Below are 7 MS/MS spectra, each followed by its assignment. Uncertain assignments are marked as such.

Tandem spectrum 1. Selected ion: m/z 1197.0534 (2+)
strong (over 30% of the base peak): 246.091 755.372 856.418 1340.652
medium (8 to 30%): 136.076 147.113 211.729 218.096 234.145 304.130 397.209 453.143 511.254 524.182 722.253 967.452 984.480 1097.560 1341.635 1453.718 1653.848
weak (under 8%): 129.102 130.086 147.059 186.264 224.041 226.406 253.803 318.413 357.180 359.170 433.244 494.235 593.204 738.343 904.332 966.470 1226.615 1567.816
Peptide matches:
  AC[+71.0371]YDSESLINEIQTPFNYSK 90%
Fragment annotation:
  147.113 y1 +K
  234.145 y2 +S
  397.209 y3 +Y
  511.254 y4 +N
  755.372 y6 +PF
  856.418 y7 +T
  984.480 y8 +Q
  1097.560 y9 +I
  1226.615 y10 +E
  1340.652 y11 +N
  1453.718 y12 +I
  1653.848 y14 +SL
  246.091 b2 +AC[+71.0371]
  524.182 b4 +YD
  129.102 y1-H2O
  130.086 y1-NH3
  738.343 y6-NH3
  966.470 y8-H2O
  967.452 y8-NH3
  593.204 b5-H2O
  722.253 b6-H2O
  218.096 a2
  357.180 internal INE
  359.170 internal PFN
  453.143 internal C[+71.0371]YD
  136.076 immonium Y

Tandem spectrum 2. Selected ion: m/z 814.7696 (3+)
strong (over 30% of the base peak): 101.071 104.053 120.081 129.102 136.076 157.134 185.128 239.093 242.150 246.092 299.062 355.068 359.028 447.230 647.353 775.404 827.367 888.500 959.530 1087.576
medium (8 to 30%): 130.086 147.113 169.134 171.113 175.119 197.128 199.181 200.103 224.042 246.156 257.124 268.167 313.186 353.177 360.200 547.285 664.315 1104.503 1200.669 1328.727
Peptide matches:
  MNVTNWAALLQLQALQSISNAR 99%
Fragment annotation:
  175.119 y1 +R
  246.156 y2 +A
  360.200 y3 +N
  447.230 y4 +S
  647.353 y6 +SI
  775.404 y7 +Q
  888.500 y8 +L
  959.530 y9 +A
  1087.576 y10 +Q
  1200.669 y11 +L
  1328.727 y12 +Q
  246.092 b2 +MN
  157.134 internal AL-CO
  185.128 internal AL
  200.103 internal QA
  242.150 internal LQ
  313.186 internal LQA
  101.071 immonium Q
  104.053 immonium M

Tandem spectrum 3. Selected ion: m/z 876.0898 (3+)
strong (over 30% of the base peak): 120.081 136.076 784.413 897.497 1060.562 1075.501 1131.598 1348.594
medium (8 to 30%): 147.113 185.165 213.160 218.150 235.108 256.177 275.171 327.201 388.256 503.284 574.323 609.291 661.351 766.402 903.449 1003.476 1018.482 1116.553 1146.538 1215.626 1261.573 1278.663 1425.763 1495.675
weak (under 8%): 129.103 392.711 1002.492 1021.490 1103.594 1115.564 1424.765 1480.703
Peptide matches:
  RVPC[+71.0371]ASVIYAFSDAGDNQSADLGAK 90%
Fragment annotation:
  147.113 y1 +K
  218.150 y2 +A
  275.171 y3 +G
  388.256 y4 +L
  503.284 y5 +D
  574.323 y6 +A
  661.351 y7 +S
  903.449 y9 +NQ
  1018.482 y10 +D
  1075.501 y11 +G
  1146.538 y12 +A
  1261.573 y13 +D
  1348.594 y14 +S
  1495.675 y15 +F
  256.177 b2 +RV
  784.413 b7
  392.711 b7²⁺
  897.497 b8 +I
  1060.562 b9 +Y
  1131.598 b10 +A
  1278.663 b11 +F
  129.103 y1-H2O
  120.081 b2-NH3²⁺
  766.402 b7-H2O
  185.165 internal VI-CO
  213.160 internal VI
  235.108 internal YA
  136.076 immonium Y

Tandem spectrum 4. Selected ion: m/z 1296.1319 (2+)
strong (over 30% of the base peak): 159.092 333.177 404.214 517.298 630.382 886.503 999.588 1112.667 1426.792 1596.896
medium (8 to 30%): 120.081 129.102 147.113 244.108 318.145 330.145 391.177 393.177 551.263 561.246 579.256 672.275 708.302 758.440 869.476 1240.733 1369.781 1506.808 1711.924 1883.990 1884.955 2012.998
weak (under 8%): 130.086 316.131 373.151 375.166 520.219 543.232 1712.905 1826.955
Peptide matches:
  STFGWEGDDGLGEQLIQQILAGEK 99%
Fragment annotation:
  147.113 y1 +K
  333.177 y3 +GE
  404.214 y4 +A
  517.298 y5 +L
  630.382 y6 +I
  758.440 y7 +Q
  886.503 y8 +Q
  999.588 y9 +I
  1112.667 y10 +L
  1240.733 y11 +Q
  1369.781 y12 +E
  1426.792 y13 +G
  1596.896 y15 +GL
  1711.924 y16 +D
  1826.955 y17 +D
  2012.998 y19 +EG
  393.177 b4
  579.256 b5 +W
  708.302 b6 +E
  129.102 y1-H2O
  130.086 y1-NH3
  869.476 y8-NH3
  318.145 b3-H2O
  375.166 b4-H2O
  561.246 b5-H2O
  551.263 a5
  244.108 internal GW
  316.131 internal WE
  373.151 internal GWE
  391.177 internal FGW
  520.219 internal FGWE
  120.081 immonium F
  159.092 immonium W

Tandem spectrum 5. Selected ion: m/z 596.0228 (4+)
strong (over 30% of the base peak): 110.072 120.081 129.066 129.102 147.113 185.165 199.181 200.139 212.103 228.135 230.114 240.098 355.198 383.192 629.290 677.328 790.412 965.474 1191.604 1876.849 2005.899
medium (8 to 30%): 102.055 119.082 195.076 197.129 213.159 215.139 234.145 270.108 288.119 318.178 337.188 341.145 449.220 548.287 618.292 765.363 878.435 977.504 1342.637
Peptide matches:
  EQTQEEFFHTFNTLHEESK 60%
  another sequence or form 40%
Fragment annotation:
  147.113 y1 +K
  234.145 y2 +S
  629.290 y5 +HEE
  1342.637 y11
  129.102 y1-H2O
  1876.849 y15-H2O
  2005.899 y16-NH3
  240.098 b2-H2O
  341.145 b3-H2O
  102.055 a1
  230.114 a2
  110.072 immonium H
  120.081 immonium F

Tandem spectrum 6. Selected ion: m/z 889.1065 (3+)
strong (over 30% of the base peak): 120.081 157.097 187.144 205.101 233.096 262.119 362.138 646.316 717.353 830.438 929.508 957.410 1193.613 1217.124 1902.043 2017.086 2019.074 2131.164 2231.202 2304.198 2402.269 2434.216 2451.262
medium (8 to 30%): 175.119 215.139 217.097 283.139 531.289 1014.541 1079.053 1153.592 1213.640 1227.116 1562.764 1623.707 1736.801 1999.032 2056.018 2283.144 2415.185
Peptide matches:
  TMEFEYRPGPIMGNIVLADEINR 99%
Fragment annotation:
  175.119 y1 +R
  531.289 y4 +EIN
  646.316 y5 +D
  717.353 y6 +A
  830.438 y7 +L
  929.508 y8 +V
  1213.640 y11 +GNI
  1014.541 y18²⁺
  1079.053 y19²⁺ +E
  2304.198 y20 +F
  1217.124 y21²⁺ +E
  233.096 b2 +TM
  362.138 b3 +E
  957.410 b7
  1623.707 b14
  1736.801 b15 +I
  2415.185 y21-H2O
  205.101 a2
  120.081 immonium F

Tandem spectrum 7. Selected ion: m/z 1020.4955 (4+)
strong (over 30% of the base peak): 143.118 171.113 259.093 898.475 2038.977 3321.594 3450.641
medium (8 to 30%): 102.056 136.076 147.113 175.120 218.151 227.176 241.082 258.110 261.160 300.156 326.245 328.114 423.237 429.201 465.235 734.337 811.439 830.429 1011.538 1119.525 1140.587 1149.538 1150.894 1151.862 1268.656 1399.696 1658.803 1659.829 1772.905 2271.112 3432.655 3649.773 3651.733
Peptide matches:
  GLEESIESINQHTDGQAAAVEQISATMQEISGSAQHLAK 90%
Fragment annotation:
  147.113 y1 +K
  218.151 y2 +A
  811.439 y8
  898.475 y9 +S
  1011.538 y10 +I
  1140.587 y11 +E
  1268.656 y12 +Q
  1399.696 y13 +M
  1658.803 y16 +SAT
  3321.594 y32
  3450.641 y33 +E
  1150.894 y33³⁺
  171.113 b2 +GL
  300.156 b3 +E
  429.201 b4 +E
  3432.655 y33-H2O
  143.118 a2
  241.082 internal EE-H2O
  258.110 internal EQ
  259.093 internal EE
  102.056 immonium E

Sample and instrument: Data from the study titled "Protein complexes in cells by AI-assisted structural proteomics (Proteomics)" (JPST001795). Organism: Bacillus subtilis subsp. subtilis str. 168. Enzymatic digestion was performed using trypsin. Note that the instrument was Q Exactive.